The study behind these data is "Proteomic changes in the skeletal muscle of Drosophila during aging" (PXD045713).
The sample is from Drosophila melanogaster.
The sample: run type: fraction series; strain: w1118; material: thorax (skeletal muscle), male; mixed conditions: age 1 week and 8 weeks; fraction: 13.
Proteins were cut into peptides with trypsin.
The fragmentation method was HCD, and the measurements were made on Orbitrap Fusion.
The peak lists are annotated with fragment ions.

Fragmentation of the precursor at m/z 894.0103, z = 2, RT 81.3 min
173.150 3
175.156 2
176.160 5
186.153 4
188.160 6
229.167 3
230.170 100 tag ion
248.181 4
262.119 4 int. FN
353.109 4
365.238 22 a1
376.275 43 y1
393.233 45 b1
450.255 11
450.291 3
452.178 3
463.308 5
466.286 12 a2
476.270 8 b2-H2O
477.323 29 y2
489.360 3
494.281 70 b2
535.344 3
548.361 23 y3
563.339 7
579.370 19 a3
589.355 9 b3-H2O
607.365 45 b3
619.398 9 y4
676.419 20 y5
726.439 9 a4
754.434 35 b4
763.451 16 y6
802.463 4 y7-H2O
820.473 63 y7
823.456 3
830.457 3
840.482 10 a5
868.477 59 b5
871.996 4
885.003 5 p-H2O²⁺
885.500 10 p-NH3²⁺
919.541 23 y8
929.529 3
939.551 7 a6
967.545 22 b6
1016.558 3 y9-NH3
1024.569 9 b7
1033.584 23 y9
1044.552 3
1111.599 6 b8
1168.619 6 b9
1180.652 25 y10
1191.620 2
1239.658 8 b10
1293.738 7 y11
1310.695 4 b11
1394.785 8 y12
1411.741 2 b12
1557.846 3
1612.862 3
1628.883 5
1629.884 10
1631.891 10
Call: [TMT6plex]-YTIFNVGSGAATK[TMT6plex] 0.99
Molecular formula: C76[13C]8H133N17[15N]2O23; Monoisotopic mass: 1786.0031 Da; Error: +1.7 ppm; Bonds covered: 12 of 12; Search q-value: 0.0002; Source protein: Translocon-associated protein subunit beta (SsRbeta, Q9VUZ0); Location: 49-61; Species: Drosophila melanogaster; Observed mass: 1786.006 Da